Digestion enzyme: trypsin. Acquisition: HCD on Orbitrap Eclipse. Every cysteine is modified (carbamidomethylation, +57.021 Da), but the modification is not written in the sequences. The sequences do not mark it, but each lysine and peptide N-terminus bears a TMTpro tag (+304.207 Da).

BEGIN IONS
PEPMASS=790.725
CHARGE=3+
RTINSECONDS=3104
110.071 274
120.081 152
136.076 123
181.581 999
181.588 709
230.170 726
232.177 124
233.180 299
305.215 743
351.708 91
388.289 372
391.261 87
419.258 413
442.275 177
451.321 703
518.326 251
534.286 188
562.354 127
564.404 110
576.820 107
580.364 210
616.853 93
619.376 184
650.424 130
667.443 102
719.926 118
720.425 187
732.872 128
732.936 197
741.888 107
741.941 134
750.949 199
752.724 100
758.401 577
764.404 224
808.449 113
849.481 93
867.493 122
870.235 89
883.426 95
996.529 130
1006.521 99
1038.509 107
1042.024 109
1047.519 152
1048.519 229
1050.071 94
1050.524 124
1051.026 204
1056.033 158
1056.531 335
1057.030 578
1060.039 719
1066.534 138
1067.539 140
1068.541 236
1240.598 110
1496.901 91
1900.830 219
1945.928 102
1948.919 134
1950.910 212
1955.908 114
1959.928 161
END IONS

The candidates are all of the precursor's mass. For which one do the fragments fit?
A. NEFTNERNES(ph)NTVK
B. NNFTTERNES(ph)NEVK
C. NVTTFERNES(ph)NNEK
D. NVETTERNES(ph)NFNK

C

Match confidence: firm, 99%
What each peak is:
- 120.081: F immonium
- 305.215: intact tag
- 391.261: a1+
- 419.258: b1+
- 451.321: y1+
- 518.326: b2+
- 562.354: y2-H2O+
- 576.820: b7++
- 580.364: y2+
- 619.376: b3+
- 720.425: b4+
- 732.872: b10-H3PO4++
- 808.449: y4+
- 849.481: b5-H2O+
- 867.493: b5+
- 996.529: b6+
- 1006.521: y6-H3PO4+